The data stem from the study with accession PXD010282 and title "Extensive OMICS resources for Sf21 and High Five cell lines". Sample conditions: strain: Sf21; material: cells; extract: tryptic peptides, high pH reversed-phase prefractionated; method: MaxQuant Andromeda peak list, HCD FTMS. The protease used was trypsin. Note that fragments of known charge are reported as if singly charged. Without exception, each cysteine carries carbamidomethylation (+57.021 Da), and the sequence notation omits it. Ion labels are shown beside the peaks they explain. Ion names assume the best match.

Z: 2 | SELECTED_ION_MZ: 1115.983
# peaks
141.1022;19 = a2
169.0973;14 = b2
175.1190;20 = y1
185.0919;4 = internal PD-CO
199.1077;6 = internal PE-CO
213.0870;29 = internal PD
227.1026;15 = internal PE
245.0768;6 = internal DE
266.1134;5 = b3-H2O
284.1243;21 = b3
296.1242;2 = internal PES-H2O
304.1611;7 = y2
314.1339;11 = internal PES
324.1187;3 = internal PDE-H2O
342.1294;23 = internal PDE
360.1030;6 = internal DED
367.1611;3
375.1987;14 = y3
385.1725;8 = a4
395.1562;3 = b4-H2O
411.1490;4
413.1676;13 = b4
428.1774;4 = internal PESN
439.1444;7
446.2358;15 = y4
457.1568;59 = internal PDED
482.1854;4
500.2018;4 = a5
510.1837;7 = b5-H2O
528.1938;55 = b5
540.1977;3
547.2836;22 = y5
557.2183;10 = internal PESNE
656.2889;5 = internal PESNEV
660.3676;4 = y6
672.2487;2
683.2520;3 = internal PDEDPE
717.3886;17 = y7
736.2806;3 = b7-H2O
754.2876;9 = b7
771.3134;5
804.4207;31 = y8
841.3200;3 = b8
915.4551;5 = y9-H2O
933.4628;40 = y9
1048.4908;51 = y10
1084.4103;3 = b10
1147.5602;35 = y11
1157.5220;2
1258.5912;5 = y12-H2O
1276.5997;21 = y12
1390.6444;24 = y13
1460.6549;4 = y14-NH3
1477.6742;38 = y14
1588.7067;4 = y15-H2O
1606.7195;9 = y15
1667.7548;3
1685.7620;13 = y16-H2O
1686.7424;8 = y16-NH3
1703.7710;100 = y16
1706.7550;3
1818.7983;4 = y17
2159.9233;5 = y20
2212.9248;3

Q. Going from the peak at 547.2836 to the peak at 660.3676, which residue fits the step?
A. Spacing 113.0840 -> leucine or isoleucine (L/I), residue mass 113.0841.

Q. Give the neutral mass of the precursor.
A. Mass (neutral) 2229.951 Da, computed as (m/z − 1.00728) × 2.

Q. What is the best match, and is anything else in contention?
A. {"APDEDPESNEVDESGLTAAER": "99%"}